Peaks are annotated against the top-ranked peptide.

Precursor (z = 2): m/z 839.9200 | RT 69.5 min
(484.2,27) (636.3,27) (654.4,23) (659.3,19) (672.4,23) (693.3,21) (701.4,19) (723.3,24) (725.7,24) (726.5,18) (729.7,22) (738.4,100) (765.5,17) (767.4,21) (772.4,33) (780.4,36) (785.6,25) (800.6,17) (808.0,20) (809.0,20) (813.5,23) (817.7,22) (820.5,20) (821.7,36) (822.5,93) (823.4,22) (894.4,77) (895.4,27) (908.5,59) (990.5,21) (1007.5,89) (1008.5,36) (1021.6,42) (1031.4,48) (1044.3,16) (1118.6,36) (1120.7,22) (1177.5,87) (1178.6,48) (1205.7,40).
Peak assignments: y_7 693.3, y_8 +S 780.4, y_9 +N 894.4, y_10 +L 1007.5, y_11 +I 1120.7, y_12 +G 1177.5, b_7 672.4, b_8 +L 785.6, y_10-NH3 990.5, b_5-H2O 484.2, b_7-H2O 654.4, b_8-H2O 767.4, y_9 13C 895.4, y_10 13C 1008.5, y_12 13C 1178.6
Candidate: DISSVGILNSAMDAGTK - 90%
PTMs: none
Theoretical neutral mass: 1677.8244 Da
Precursor mass error: +0.7 ppm
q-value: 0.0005
Neutral mass: 1677.825 Da
Order not shown by the fragments: D1-V5, A11-K17

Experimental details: Digestion enzyme: trypsin. Instrument: LTQ Orbitrap Velos, CID. Fragments were measured at unit resolution, so match them within 0.5 m/z.